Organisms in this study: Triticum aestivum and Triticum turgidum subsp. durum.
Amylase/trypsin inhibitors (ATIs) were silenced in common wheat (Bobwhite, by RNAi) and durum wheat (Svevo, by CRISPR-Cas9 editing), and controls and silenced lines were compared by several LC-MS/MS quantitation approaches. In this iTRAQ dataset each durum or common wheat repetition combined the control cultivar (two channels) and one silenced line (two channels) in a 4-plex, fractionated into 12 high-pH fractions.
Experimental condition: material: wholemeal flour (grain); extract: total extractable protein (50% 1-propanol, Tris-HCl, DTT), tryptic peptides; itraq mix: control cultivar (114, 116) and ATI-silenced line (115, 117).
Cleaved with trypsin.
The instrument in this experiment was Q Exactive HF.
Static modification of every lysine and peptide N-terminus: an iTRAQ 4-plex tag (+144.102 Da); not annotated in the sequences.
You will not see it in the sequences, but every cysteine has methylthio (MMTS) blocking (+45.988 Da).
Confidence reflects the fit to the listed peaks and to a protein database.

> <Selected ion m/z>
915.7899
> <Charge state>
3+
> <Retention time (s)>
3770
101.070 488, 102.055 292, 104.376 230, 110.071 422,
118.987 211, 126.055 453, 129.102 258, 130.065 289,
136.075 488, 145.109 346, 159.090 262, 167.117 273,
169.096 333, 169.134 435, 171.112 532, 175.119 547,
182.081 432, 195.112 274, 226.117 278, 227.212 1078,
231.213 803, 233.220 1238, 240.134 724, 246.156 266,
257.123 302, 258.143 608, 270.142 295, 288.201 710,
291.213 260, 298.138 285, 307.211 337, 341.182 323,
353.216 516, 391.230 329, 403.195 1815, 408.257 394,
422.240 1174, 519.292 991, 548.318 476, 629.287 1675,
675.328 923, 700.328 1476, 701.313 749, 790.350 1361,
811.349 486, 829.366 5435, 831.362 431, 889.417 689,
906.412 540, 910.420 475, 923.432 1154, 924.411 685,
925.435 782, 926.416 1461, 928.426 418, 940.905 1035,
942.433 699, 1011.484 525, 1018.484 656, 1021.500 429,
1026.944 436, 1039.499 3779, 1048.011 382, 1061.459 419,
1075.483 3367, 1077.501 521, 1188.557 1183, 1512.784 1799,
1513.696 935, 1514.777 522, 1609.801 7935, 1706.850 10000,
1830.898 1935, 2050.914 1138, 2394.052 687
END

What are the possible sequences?
EEPEAEPLPPPVQLGEVDEEELR, probability 99%

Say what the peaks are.
175.12 → y1
288.20 → y2
675.33 → y5
790.35 → y6
889.42 → y7
1018.48 → y8
1075.48 → y9
1188.56 → y10
1609.80 → y14
1706.85 → y15
403.20 → b2
629.29 → b4
700.33 → b5
829.37 → b6
926.42 → b7
1039.50 → b8
811.35 → b6-H2O
1021.50 → b8-H2O
246.16 → a1
167.12 → int PP-CO
171.11 → int LG
195.11 → int PP
298.14 → int PEA
391.23 → int PPPV
422.24 → int PPVQ
519.29 → int PPPVQ
101.07 → imm Q
102.06 → imm E
145.11 → tag ion

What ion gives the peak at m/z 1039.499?
m/z: 1039.499 | Ion: b8 | Description: the first 8 residues (EEPEAEPL), charge 1+

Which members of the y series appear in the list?
y1, y2, y5, y6, y7, y8, y9, y10, y14 and y15.

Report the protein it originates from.
Cytochrome b5 heme-binding domain-containing protein (TRITD_1Bv1G112620, A0A9R0V6Z0, Triticum turgidum), residues 55 to 77 (shared; other genes: 5).